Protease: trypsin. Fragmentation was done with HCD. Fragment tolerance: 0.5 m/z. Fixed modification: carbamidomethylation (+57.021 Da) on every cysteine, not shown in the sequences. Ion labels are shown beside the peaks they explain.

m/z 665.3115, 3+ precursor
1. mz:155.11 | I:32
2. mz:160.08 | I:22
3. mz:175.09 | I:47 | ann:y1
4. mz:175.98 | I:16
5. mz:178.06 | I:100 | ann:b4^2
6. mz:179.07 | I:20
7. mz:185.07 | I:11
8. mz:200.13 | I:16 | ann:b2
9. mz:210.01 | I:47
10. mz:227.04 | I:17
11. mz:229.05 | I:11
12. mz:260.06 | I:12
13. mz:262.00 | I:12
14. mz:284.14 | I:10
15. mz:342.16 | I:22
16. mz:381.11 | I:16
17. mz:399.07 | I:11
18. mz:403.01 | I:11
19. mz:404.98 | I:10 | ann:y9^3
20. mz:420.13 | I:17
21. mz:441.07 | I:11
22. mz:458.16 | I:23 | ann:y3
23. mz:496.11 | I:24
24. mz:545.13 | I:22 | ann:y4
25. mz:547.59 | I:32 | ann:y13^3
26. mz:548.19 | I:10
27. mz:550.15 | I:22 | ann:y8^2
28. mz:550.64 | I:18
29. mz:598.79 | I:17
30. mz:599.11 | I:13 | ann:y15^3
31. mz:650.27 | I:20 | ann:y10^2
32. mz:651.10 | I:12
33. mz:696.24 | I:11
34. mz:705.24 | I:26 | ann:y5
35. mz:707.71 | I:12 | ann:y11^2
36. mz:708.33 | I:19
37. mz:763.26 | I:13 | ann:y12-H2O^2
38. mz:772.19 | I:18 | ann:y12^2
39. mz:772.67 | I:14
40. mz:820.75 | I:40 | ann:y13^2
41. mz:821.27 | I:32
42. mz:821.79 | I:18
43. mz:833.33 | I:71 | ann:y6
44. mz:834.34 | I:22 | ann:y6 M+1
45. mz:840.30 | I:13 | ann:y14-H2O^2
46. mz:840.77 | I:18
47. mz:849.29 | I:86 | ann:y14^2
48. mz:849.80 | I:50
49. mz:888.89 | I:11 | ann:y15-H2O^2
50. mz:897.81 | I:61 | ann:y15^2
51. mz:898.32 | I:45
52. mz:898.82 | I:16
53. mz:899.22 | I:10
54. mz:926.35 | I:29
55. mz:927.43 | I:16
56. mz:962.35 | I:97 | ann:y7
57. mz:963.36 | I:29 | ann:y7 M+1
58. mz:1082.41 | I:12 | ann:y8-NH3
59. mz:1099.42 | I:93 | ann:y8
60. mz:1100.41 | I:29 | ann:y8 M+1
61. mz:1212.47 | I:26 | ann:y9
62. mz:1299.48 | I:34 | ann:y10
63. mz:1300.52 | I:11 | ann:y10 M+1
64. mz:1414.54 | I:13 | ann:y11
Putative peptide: AKPGPEDSLHEQCSPWR
Reliability: 0.99
Mods: only the fixed ones
Mass error: +0.7 ppm
Explained intensity: 61%
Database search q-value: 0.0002
Order taken from the database: A1-K2, P15-W16